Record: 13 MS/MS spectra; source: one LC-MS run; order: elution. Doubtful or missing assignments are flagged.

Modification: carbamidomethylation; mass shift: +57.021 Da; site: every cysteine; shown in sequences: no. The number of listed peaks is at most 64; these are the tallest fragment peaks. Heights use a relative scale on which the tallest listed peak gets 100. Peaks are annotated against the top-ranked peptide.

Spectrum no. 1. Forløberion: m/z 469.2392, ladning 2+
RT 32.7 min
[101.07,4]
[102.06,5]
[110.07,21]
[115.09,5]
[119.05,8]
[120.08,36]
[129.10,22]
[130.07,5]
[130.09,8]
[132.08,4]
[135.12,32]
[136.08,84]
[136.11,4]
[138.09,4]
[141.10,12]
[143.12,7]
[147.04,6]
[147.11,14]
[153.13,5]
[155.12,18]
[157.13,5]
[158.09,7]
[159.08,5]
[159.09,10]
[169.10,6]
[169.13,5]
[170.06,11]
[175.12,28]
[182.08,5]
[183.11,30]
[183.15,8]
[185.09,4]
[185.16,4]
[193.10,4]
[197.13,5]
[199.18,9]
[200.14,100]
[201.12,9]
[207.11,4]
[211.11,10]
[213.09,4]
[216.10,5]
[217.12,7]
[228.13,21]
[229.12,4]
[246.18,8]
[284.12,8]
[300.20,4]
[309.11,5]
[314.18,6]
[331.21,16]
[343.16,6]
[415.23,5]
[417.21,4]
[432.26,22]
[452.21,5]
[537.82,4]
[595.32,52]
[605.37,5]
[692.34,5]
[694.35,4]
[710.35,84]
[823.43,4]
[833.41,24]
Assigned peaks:
175.12,y1 +R
331.21,y3 +GV
432.26,y4 +T
595.32,y5 +Y
710.35,y6 +D
823.43,y7 +L
228.13,b2 +NL
343.16,b3 +D
158.09,y1-17
314.18,y3-17
415.23,y4-17
692.34,y6-18
211.11,b2-17
200.14,a2
159.08,int(TG)
201.12,int(LD-28)
229.12,int(LD)
136.08,imm Y
Candidate: NLDYTGVR [almost certain]
Mods: none | Calculated mass: 936.4665 Da | Share of listed intensity explained: 53% | Protein match: Fibrillin-2 (Fbn2, Q61555)

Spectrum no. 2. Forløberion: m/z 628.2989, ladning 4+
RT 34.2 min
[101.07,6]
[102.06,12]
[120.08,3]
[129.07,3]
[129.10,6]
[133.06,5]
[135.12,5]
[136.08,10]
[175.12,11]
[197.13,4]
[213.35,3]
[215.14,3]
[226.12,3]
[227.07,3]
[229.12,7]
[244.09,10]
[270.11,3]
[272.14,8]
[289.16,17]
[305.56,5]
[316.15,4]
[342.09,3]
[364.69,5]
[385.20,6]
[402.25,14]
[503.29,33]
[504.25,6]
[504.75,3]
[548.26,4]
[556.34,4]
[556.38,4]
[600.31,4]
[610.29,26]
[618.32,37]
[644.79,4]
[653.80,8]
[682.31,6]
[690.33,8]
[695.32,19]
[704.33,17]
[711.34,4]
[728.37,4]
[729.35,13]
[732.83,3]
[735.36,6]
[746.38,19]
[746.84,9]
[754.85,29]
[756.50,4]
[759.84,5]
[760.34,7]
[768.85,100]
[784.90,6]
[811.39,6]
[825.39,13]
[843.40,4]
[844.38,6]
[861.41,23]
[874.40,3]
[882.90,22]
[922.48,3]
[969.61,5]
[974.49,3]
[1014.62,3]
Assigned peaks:
175.12,y1 +R
289.16,y2 +N
402.25,y3 +I
503.29,y4 +T
618.32,y5 +D
746.38,y6 +Q
861.41,y7 +D
974.49,y8 +I
385.20,b3 +RNN
548.26,b4 +Y
610.29,b10^2
653.80,b11^2 +S
704.33,b12^2 +T
768.85,b13^2 +E
825.39,b14^2 +I
882.90,b15^2 +D
272.14,y2-17
600.31,y5-18
728.37,y6-18
729.35,y6-17
364.69,y6-18^2
843.40,y7-18
844.38,y7-17
644.79,b11-18^2
695.32,b12-18^2
759.84,b13-18^2
760.34,b13-17^2
874.40,b15-17^2
197.13,int(TI-18)
215.14,int(TI)
229.12,int(ID)
244.09,int(DQ)
101.07,imm Q
102.06,imm E
136.08,imm Y
Candidate: RNNYATMRPDSTEIDQDTINR [almost certain]
Mods: none | Calculated mass: 2509.1616 Da | Share of listed intensity explained: 76% | Protein match: Collagen alpha-2(VI) chain (Col6a2, Q02788)

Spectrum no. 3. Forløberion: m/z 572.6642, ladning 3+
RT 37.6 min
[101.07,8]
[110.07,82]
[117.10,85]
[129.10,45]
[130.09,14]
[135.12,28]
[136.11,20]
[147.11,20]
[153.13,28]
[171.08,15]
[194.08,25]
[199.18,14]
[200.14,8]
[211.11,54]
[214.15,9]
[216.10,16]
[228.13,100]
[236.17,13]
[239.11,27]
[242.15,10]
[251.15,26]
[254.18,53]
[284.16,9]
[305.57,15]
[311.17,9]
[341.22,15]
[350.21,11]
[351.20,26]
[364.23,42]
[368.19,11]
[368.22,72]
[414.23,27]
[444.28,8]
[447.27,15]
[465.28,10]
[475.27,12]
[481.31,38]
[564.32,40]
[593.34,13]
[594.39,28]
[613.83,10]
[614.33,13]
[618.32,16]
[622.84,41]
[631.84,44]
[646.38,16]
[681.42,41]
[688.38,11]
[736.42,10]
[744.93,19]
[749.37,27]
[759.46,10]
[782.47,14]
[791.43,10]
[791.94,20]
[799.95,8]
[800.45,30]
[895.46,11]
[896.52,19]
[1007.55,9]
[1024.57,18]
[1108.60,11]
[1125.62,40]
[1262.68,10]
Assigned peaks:
153.13,y1 +K[Label:13C(6)]
254.18,y2 +T
368.22,y3 +N
481.31,y4 +I
594.39,y5 +L
681.42,y6 +S
782.47,y7 +T
896.52,y8 +N
1024.57,y9 +Q
1125.62,y10 +T
1262.68,y11 +H
631.84,y11^2
688.38,y12^2 +L
744.93,y13^2 +L
228.13,b2 +VQ
341.22,b3 +L
135.12,y1-18
136.11,y1-17
236.17,y2-18
350.21,y3-18
351.20,y3-17
1007.55,y9-17
1108.60,y10-17
622.84,y11-18^2
736.42,y13-17^2
799.95,y14-18^2
800.45,y14-17^2
211.11,b2-17
200.14,a2
214.15,int(QL-28)
216.10,int(NT)
239.11,int(HT)
242.15,int(QL)
251.15,int(LH)
364.23,int(LLH)
465.28,int(LLHT)
101.07,imm Q
110.07,imm H
Candidate: VQLLHTQNTSLINTK[Label:13C(6)] [almost certain]
Mods: a heavy SILAC label on K15 | Calculated mass: 1714.9673 Da | Share of listed intensity explained: 67%

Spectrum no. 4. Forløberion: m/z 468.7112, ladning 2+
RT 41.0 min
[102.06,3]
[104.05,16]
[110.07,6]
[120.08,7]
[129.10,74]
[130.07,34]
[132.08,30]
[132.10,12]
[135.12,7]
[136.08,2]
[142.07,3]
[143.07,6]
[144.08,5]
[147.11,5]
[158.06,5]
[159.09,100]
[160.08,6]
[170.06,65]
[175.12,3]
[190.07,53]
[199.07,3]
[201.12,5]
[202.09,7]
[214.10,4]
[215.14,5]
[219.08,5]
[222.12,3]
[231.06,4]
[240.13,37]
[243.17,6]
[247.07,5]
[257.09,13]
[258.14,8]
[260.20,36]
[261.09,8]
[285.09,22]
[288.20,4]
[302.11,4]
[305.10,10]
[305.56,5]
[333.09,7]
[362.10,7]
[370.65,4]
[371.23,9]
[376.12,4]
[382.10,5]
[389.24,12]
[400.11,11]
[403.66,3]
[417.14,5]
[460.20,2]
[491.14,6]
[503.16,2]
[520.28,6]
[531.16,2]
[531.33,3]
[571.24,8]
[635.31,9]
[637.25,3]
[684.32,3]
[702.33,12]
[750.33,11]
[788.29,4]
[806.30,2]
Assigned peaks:
147.11,y1 +K
260.20,y2 +I
389.24,y3 +E
635.31,y5 +MD
302.11,b2 +DW
129.10,y1-18
243.17,y2-17
371.23,y3-18
460.20,precursor-17^2
376.12,int(MDE)
102.06,imm E
104.05,imm M
159.09,imm W
Candidate: DWMDEIK [less likely] / WDMDEIK [less likely] / DWDMEIK [less likely]
Two adjacent residues could be the other way round.

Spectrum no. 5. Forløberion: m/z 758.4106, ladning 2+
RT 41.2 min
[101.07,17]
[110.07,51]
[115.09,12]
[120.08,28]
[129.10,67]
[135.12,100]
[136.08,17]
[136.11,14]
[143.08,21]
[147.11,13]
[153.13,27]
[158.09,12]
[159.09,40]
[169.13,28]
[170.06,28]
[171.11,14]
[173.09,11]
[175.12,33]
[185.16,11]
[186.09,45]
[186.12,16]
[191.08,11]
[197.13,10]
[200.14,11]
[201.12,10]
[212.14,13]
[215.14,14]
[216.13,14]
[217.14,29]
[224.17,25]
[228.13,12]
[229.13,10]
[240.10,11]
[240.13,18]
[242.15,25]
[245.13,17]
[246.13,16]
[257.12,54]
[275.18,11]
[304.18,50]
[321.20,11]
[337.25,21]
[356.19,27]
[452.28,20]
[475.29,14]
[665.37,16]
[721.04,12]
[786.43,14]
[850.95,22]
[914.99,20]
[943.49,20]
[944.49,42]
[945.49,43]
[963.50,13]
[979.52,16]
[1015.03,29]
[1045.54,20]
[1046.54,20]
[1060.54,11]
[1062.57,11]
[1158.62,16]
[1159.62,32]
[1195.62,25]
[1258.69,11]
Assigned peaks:
153.13,y1 +K[Label:13C(6)]
224.17,y2 +A
337.25,y3 +L
1195.62,y11
665.37,y12^2 +K[Label:13C(6)]
321.20,b2 +WK[Label:13C(6)]
135.12,y1-18
136.11,y1-17
1062.57,y10-18
304.18,b2-17
159.09,imm W
Candidate: WK[Label:13C(6)]DTDEADLVLAK[Label:13C(6)] [more likely than not]

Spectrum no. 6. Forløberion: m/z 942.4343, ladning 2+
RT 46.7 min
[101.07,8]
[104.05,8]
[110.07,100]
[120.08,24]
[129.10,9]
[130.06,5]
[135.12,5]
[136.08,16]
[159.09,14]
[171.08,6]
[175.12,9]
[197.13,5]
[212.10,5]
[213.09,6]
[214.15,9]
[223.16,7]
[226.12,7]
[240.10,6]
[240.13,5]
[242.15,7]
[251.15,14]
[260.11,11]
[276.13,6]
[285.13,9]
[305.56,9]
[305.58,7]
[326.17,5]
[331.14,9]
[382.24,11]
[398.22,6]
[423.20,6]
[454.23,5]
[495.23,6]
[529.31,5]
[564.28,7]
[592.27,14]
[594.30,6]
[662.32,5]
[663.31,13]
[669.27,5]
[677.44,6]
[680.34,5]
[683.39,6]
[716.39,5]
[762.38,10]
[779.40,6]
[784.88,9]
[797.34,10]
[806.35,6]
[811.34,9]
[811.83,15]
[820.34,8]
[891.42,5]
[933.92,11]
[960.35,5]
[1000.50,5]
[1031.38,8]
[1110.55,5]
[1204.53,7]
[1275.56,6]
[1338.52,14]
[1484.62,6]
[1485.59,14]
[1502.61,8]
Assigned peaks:
382.24,y3 +HIL
529.31,y4 +F
1204.53,y10
1275.56,y11 +A
242.15,b2 +QL
680.34,b6
779.40,b7 +V
1502.61,b13
820.34,b14^2 +H
326.17,b3-17
454.23,b4-18
592.27,b5-17
662.32,b6-18
663.31,b6-17
762.38,b7-17
891.42,b8-17
1338.52,b12-17
669.27,b12-18^2
1485.59,b13-17
811.34,b14-18^2
811.83,b14-17^2
101.07,a1
214.15,a2
933.92,precursor-17^2
223.16,int(HI-28)
251.15,int(HI)
285.13,int(FH)
398.22,int(FHI)
110.07,imm H
120.08,imm F
Candidate: QLTEHAVEGDCDFHIL [highly likely]
Mods: only the fixed ones | Calculated mass: 1882.8520 Da | Share of listed intensity explained: 60% | Protein match: Alpha-2-HS-glycoprotein (Ahsg, P29699)

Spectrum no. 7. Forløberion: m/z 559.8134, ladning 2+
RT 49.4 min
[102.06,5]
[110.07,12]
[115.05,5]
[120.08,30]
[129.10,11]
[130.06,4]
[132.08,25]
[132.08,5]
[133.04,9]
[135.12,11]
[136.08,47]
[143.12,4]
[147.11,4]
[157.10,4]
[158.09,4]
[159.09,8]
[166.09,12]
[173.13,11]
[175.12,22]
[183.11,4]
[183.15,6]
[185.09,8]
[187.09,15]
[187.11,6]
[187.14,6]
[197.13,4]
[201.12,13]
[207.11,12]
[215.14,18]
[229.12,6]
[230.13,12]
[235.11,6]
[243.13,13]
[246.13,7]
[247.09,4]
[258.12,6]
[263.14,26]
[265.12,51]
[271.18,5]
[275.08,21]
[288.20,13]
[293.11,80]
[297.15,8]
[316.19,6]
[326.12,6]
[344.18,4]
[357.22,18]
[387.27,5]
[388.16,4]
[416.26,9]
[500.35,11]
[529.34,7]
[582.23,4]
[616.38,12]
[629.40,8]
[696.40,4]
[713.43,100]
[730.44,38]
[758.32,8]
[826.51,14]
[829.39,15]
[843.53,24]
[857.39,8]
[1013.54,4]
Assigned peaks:
175.12,y1 +R
288.20,y2 +I
416.26,y4 +GA
529.34,y5 +I
616.38,y6 +S
713.43,y7 +P
357.22,y7^2
826.51,y8 +I
293.11,b2 +YE
158.09,y1-17
271.18,y2-17
696.40,y7-17
265.12,a2
157.10,int(PS-28)
173.13,int(SI-28)
183.11,int(SI-18)
185.09,int(PS)
201.12,int(SI)
215.14,int(EI-28)
243.13,int(EI)
102.06,imm E
136.08,imm Y
Candidate: YEIPSIGAIR [almost certain]
Mods: none | Calculated mass: 1117.6132 Da | Share of listed intensity explained: 52% | Protein match: Voltage-dependent calcium channel subunit alpha-2/delta-1 (Cacna2d1, O08532)

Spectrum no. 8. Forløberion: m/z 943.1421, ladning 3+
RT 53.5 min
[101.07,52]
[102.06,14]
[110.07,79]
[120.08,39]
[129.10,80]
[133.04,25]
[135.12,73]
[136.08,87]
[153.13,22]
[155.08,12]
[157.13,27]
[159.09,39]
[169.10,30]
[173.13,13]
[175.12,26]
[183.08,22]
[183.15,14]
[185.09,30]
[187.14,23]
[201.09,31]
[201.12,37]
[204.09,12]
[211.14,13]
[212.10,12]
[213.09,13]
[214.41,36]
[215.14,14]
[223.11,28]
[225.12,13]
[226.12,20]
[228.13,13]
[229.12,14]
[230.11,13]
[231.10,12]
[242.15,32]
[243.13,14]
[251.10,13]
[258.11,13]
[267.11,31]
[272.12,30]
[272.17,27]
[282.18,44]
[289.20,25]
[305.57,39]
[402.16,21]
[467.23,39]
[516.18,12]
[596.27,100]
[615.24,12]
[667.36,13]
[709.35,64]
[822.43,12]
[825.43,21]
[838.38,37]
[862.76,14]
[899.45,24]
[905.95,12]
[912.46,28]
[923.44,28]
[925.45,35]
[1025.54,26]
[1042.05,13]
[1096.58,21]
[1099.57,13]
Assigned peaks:
175.12,y1 +R
667.36,y6
825.43,y8 +SA
912.46,y9 +S
1025.54,y10 +L
1096.58,y11 +A
211.14,b2 +LP
282.18,b3 +A
183.15,a2
101.07,imm Q
102.06,imm E
110.07,imm H
133.04,imm C(cam)
136.08,imm Y
Candidate: LPAIEPSDQGQYLCRALSSAGQHVAR via the M+3 peak [about even] / LPAIEPSDQGQ[Deamidated]YLCRALSSAGQHVAR via the M+2 peak [less likely] / LPAIEPSDQ[Deamidated]GQYLCRALSSAGQHVAR via the M+2 peak [less likely]
The 1 Da shift has two readings: isotope or deamidation.
Protein match: Basement membrane-specific heparan sulfate proteoglycan core protein (Hspg2, Q05793)

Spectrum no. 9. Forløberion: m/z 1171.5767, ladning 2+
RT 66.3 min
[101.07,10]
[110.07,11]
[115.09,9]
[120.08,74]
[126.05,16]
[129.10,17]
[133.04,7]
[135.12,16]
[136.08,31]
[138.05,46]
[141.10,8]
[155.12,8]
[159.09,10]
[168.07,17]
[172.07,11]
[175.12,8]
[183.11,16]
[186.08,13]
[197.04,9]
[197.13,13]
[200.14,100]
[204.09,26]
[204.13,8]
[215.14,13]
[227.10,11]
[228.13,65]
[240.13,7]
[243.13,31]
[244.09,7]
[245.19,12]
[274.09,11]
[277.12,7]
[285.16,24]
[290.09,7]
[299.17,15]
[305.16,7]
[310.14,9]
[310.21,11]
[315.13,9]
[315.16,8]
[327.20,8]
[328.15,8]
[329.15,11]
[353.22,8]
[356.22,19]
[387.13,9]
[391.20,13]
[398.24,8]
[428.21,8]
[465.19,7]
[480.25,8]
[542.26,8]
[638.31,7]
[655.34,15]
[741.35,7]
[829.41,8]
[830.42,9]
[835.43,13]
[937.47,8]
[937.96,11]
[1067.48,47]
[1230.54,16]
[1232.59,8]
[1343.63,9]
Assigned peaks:
204.13,y2 +GK
480.25,y4 +FE
741.35,y6 +NF
1067.48,y9 +PND
1230.54,y10 +Y
1343.63,y11 +L
228.13,b2 +NL
299.17,b3 +A
428.21,b4 +E
542.26,b5 +N
655.34,b6 +I
129.10,y1-18
315.16,y3-18
638.31,b6-17
200.14,a2
244.09,int(EN)
277.12,int(FE)
315.13,int(AEN)
120.08,imm F
136.08,imm Y
Candidate: NLAENISRVLYPNDNFFEGK via the M+2 peak [highly likely]
Mods: none | Calculated mass: 2339.1546 Da | Share of listed intensity explained: 46%

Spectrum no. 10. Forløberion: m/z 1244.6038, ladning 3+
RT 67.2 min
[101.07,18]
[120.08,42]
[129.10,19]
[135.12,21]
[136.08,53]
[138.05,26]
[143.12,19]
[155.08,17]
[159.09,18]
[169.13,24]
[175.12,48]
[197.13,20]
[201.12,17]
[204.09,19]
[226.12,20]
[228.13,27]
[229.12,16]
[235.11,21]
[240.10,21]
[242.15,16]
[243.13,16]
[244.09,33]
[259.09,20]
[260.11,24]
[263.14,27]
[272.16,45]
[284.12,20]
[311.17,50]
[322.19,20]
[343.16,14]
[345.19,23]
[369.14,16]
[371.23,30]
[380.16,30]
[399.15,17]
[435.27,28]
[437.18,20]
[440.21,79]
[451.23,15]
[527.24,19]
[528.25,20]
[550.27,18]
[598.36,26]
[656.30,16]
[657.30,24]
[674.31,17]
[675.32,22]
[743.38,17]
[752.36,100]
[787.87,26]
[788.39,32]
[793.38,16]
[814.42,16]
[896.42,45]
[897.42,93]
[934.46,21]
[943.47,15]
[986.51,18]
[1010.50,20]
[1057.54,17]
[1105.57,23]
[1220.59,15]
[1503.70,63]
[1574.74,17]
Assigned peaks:
175.12,y1 +R
322.19,y2 +F
435.27,y3 +I
1105.57,y9
1220.59,y10 +D
675.32,y11^2 +E
1503.70,y13 +PG
752.36,y13^2
1574.74,y14 +A
787.87,y14^2
272.16,b3 +SAL
371.23,b4 +V
598.36,b6 +QV
943.47,b9 +ETD
226.12,int(APG)
284.12,int(PGE)
399.15,int(PGED)
101.07,imm Q
120.08,imm F
Candidate: SALVQVETDPQSLSDDGTSLLAPGEDGEEQNIIFR via the M+1 peak [highly likely]
Mods: none | Calculated mass: 3729.7857 Da | Share of listed intensity explained: 34% | Protein match: Tenascin-N (Tnn, Q80Z71)

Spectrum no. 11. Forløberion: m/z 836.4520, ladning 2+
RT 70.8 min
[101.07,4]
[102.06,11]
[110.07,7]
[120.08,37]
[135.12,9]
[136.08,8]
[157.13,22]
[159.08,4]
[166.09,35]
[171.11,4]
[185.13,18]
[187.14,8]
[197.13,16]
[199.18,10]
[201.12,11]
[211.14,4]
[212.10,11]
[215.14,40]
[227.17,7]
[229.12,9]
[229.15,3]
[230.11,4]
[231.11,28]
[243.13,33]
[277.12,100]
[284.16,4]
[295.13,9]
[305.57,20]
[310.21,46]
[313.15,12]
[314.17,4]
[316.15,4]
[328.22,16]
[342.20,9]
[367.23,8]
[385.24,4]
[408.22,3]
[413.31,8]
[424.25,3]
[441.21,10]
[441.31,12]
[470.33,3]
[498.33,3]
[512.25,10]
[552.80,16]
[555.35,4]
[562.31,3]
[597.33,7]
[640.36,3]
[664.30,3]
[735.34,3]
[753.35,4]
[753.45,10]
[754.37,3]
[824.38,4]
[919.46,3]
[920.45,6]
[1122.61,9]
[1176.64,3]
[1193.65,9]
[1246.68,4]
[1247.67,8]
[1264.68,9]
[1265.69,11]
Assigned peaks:
166.09,y1 +F
295.13,y2 +E
919.46,y9
215.14,b2 +LT
328.22,b3 +L
441.31,b4 +L
498.33,b5 +G
555.35,b6 +G
753.45,b8 +PT
1122.61,b12
1193.65,b13 +A
1264.68,b14 +A
277.12,y2-18
197.13,b2-18
310.21,b3-18
1246.68,b14-18
187.14,a2
413.31,a4
470.33,a5
157.13,int(AL-28)
159.08,int(TG)
171.11,int(LG)
185.13,int(AL)
199.18,int(LL-28)
212.10,int(PN)
227.17,int(LL)
230.11,int(TGA)
243.13,int(LE)
313.15,int(TPN)
314.17,int(ALE)
385.24,int(TLLG)
441.21,int(PNTGA)
512.25,int(PNTGAA)
102.06,imm E
120.08,imm F
1265.69,b14 isotope
Candidate: LTLLGGPTPNTGAALEF [almost certain]
Mods: none | Calculated mass: 1670.8879 Da | Share of listed intensity explained: 74% | Protein match: Collagen alpha-3(VI) chain (Col6a3, E9PWQ3)

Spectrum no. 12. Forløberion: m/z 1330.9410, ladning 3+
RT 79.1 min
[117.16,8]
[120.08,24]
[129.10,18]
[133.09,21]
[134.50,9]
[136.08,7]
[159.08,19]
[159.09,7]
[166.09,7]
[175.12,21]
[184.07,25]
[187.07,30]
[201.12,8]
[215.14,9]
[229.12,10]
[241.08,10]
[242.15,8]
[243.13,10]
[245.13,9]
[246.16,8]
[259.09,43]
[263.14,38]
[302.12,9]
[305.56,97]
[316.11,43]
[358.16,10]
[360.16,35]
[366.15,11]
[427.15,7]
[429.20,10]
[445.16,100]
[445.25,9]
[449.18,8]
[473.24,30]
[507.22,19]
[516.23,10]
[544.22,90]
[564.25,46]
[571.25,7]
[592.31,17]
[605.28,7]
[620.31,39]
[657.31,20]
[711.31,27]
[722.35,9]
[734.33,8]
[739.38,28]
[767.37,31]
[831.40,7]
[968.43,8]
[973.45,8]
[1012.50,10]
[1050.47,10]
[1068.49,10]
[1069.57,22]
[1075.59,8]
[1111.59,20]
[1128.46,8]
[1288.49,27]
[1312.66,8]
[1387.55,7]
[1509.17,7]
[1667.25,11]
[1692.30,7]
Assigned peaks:
175.12,y1 +R
246.16,y2 +A
445.25,y4 +QA
605.28,y5 +C
734.33,y6 +E
968.43,y8 +SF
1128.46,y9 +C
1288.49,y10 +C
1387.55,y11 +V
1509.17,y25^2
1667.25,y28^2 +SQT
187.07,b2 +DA
316.11,b3 +E
445.16,b4 +E
544.22,b5 +V
657.31,b6 +I
973.45,b9 +SQT
427.15,b4-18
159.08,a2
516.23,a5
358.16,int(EEV)
429.20,int(AEEV)
120.08,imm F
Candidate: DAEEVISQTIDTIVDM[Oxidation]IKNN[Deamidated]VEQVCCSFECQAAR via the M+1 peak [about even] / DAEEVISQTIDTIVDM[Oxidation]IKN[Deamidated]NVEQVCCSFECQAAR via the M+1 peak [less likely] / DAEEVISQTIDTIVDM[Oxidation]IKNNVEQVCCSFECQAAR via the M+2 peak [less likely] / DAEEVISQTIDTIVDM[Oxidation]IKNNVEQ[Deamidated]VCCSFECQAAR via the M+1 peak [less likely]
The 1 Da shift has two readings: isotope or deamidation.
Protein match: Collagen alpha-1(VI) chain (Col6a1, Q04857)

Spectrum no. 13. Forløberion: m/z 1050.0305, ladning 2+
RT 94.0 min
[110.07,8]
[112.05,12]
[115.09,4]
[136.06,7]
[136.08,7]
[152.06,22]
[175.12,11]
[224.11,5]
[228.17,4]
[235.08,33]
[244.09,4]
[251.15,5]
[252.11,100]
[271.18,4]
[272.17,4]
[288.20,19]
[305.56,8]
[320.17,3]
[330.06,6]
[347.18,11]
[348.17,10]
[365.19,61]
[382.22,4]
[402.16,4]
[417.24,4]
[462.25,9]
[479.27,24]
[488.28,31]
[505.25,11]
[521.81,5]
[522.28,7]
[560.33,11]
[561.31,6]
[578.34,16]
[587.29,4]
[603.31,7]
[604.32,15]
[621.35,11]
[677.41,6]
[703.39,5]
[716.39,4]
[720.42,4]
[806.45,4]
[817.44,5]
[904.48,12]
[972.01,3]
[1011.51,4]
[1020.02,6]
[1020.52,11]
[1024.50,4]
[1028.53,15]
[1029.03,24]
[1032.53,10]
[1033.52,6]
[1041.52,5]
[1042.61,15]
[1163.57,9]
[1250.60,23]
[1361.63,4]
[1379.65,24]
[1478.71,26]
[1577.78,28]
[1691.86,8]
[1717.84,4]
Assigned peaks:
175.12,y1 +R
288.20,y2 +I
417.24,y3 +E
488.28,y4 +A
603.31,y5 +D
716.39,y6 +L
817.44,y7 +T
904.48,y8 +S
1032.53,y9 +Q
1163.57,y10 +M
1250.60,y11 +S
1379.65,y12 +E
1478.71,y13 +V
1577.78,y14 +V
252.11,b2 +NH
365.19,b3 +I
522.28,b4 +R[Deamidated]
621.35,b5 +V
720.42,b6 +V
271.18,y2-17
1361.63,y12-18
1717.84,y15-17
235.08,b2-17
347.18,b3-18
348.17,b3-17
505.25,b4-17
604.32,b5-17
703.39,b6-17
224.11,a2
1041.52,precursor-17^2
251.15,int(HI)
110.07,imm H
Candidate: NHIR[Deamidated]VVESMQSTLDAEIR [about even] / NHLR[Deamidated]VVESMQSTLDAEIR [about even]
Leucine and isoleucine cannot be told apart here.

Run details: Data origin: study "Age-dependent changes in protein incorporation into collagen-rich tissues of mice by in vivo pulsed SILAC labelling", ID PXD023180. The origin of the sample is Mus musculus. Conditions of this sample: treatment: pulsed SILAC heavy lysine diet. Digestion: trypsin. These are HCD spectra.